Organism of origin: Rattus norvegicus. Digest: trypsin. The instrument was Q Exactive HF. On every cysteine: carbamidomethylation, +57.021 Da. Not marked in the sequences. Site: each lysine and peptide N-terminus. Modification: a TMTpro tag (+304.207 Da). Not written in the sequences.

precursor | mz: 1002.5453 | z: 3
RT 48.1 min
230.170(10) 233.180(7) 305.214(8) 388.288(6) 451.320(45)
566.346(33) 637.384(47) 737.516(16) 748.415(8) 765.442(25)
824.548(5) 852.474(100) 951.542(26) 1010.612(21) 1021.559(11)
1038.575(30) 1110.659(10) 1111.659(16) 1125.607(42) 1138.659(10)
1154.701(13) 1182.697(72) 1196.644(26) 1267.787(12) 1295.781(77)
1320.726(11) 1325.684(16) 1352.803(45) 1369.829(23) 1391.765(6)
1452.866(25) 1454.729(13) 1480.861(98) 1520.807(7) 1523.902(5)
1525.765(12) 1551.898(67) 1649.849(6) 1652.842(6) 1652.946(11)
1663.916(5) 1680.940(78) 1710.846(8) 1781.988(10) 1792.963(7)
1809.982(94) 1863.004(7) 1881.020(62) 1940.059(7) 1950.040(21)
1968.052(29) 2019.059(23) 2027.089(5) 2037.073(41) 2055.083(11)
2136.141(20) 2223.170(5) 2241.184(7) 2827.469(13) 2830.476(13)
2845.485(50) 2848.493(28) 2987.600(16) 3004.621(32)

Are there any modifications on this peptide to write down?
None to report.

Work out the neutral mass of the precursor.
Subtract 1.00728 from the m/z and multiply the result by 3: 3004.614 Da.

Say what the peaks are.
451.320 y1, 566.346 y2, 637.384 y3, 765.442 y4, 852.474 y5, 951.542 y6, 1038.575 y7, 1125.607 y8, 1196.644 y9, 1325.684 y10, 1454.729 y11, 1525.765 y12, 1710.846 y14, 737.516 b1, 824.548 b2, 1010.612 b4, 1111.659 b5, 1182.697 b6, 1295.781 b7, 1352.803 b8, 1480.861 b9, 1551.898 b10, 1680.940 b11, 1809.982 b12, 1881.020 b13, 1968.052 b14, 2055.083 b15, 2241.184 b17, 748.415 y4-NH3, 1663.916 b11-NH3, 1792.963 b12-NH3, 1863.004 b13-H2O, 1950.040 b14-H2O, 2037.073 b15-H2O, 2136.141 b16-H2O, 2223.170 b17-H2O, 1154.701 a6, 1267.787 a7, 1452.866 a9, 1523.902 a10, 1652.946 a11, 1781.988 a12, 1940.059 a14, 2027.089 a15, 305.214 tag ion

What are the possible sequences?
* KSGETALGQAEEASSVSQADK	99%

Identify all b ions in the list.
b1, b2, b4, b5, b6, b7, b8, b9, b10, b11, b12, b13, b14, b15 and b17.

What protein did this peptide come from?
A-kinase anchor protein 5 (Akap5, P24587), residues 299 to 319.

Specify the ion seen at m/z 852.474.
m/z 852.474: y5, the last 5 residues (SQADK), charge 1+.